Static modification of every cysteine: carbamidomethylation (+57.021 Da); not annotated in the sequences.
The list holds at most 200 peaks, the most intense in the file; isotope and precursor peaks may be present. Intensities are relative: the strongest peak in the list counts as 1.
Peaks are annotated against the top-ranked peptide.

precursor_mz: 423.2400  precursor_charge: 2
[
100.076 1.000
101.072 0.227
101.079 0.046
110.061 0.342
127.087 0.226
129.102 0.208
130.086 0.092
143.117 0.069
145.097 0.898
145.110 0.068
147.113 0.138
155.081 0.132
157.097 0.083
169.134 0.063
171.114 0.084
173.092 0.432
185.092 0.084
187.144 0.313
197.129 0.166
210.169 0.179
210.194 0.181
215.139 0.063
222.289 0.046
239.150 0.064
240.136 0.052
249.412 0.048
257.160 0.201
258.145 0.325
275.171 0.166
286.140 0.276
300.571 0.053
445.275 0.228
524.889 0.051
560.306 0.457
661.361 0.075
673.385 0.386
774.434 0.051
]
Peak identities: Imm-Q (101.07) | y_1-H2O+ (129.10) | y_1-NH3+ (130.09) | internal GL-CO (143.12) | a_2+ (145.10) | y_1+ (147.11) | b_2-H2O+ (155.08) | internal GL (171.11) | b_2+ (173.09) | internal TL-CO (187.14) | internal TL-H2O (197.13) | internal TL (215.14) | y_2-H2O+ (257.16) | y_2-NH3+ (258.15) | y_2+ (275.17) | internal LDG (286.14) | y_4+ (445.28) | y_5+ (560.31) | y_6+ (673.39) | y_7+ (774.43)
Assignment: ATLDGLQK [99%]
Mods: none
Formula: C36H64N10O13
Monoisotopic mass: 844.4654 Da
Error: +0.0 ppm
Explained intensity: 65%
Cleavages seen: 6 of 7
Protein: Small ribosomal subunit protein uS5 (rpsE, Q0K636)
Protein positions: 145-152
Taxon: Cupriavidus necator
Stretches of unproven order: G5-L6

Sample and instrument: Sample species: Cupriavidus necator H16. Recorded for this sample: strain: Re2058/pCB113 (derived from H16); material: promoter pull-down eluate from crude protein extract; medium: mineral salts medium with canola oil and urea; treatment: promoter DNA pull-down. Proteins were proteolysed with trypsin. The mass spectrometer used for acquisition was Q Exactive HF. Peaks come from MaxQuant's processed lists, in which most multiply charged fragments are given as 1+.